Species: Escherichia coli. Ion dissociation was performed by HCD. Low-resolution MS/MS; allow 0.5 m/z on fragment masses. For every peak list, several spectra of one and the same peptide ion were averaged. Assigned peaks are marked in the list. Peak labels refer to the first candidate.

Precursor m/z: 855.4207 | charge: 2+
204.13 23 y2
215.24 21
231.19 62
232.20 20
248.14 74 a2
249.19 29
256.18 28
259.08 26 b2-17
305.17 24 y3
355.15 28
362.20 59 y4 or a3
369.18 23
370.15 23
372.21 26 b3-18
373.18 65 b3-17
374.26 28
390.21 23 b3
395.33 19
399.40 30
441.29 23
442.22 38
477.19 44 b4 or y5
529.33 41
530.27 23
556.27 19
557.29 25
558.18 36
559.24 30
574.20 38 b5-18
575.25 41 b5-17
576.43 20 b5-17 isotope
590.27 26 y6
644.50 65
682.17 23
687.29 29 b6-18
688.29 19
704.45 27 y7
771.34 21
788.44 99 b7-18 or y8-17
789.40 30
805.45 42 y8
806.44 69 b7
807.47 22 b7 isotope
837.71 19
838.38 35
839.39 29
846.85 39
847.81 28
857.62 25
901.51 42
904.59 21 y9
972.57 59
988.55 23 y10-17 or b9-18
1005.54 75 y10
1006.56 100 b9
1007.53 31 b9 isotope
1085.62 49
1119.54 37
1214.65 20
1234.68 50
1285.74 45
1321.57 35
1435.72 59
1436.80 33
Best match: QFNSDITVTNLDGTGK, confident, 99%
Matched intensity: 44%